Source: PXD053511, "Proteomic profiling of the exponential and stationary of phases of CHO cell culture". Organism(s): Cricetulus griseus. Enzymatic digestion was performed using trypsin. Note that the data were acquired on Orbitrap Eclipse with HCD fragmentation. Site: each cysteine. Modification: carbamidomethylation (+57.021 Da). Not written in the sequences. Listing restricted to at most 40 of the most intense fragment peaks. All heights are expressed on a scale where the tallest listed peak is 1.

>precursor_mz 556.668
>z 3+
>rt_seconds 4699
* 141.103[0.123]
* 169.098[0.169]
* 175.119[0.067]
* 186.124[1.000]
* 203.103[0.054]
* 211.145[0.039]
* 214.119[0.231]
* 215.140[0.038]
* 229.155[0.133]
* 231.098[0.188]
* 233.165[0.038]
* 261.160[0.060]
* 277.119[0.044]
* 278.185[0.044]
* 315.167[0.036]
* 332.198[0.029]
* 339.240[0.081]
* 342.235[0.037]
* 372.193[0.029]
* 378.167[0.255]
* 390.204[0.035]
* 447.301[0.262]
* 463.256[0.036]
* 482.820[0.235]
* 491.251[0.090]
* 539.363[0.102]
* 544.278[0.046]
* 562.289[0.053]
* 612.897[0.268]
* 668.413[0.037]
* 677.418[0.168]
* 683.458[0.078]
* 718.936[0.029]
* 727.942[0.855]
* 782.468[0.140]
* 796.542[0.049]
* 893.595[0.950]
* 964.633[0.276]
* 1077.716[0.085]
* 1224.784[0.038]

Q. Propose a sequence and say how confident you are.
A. NVTEFLAPLKPVAIR (0.99)

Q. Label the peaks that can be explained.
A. 141.103: int AP-CO, 169.098: int AP, 175.119: y1, 186.124: a2, 203.103: int TE-CO, 211.145: int PL, 214.119: b2, 231.098: int TE, 233.165: int FL-CO, 261.160: int FL, 277.119: int EF, 278.185: y5++, 315.167: b3, 332.198: int FLA, 339.240: int PLK, 342.235: y6++, 372.193: int EFL-H2O, 378.167: int TEF, 390.204: int EFL, 447.301: y8++, 482.820: y9++, 491.251: int TEFL, 539.363: y10++, 612.897: y11++, 668.413: y12-H2O++, 677.418: y12++, 683.458: y6, 718.936: y13-H2O++, 727.942: y13++, 796.542: y7, 893.595: y8, 964.633: y9, 1077.716: y10, 1224.784: y11